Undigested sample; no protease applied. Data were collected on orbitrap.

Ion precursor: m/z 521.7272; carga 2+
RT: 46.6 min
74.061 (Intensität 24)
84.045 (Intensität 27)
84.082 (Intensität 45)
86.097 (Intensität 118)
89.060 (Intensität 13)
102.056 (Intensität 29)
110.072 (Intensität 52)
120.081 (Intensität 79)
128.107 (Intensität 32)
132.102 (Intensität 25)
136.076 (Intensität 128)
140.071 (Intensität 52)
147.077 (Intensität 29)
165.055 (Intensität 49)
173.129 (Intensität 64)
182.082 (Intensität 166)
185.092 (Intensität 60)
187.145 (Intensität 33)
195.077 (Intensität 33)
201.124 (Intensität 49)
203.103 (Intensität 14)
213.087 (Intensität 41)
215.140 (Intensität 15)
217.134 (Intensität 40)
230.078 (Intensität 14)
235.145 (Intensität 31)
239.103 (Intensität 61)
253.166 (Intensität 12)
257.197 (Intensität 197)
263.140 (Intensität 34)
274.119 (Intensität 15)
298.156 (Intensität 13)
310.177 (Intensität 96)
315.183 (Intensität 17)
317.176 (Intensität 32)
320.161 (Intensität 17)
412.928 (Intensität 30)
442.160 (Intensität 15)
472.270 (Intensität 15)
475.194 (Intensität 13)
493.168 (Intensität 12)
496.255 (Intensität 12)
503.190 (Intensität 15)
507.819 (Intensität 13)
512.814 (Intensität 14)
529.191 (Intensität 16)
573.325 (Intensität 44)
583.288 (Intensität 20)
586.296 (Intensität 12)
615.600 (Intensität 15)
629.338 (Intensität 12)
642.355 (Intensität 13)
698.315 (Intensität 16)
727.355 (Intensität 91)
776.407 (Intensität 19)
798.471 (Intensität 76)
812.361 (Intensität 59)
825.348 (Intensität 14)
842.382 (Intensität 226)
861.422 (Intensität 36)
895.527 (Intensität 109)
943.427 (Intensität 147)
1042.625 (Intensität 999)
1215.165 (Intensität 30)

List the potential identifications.
ETGGDSWKY
Est. probability: 99%

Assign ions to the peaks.
* 182.082 = y1
* 310.177 = y2
* 496.255 = y3
* 583.288 = y4
* 698.315 = y5
* 812.361 = y7
* 213.087 = b2-H2O
* 442.160 = b5-H2O
* 529.191 = b6-H2O
* 102.056 = a1
* 203.103 = a2
* 74.061 = imm(T)
* 84.045 = imm(E-H2O)
* 84.082 = imm(K-NH3)
* 136.076 = imm(Y)
Probable co-eluting peptide: VTDNRAFGY (2+), giving b2 201.124, y2 239.103, b5 586.296, y6 727.355, y7 842.382, b8 861.422, y8 943.427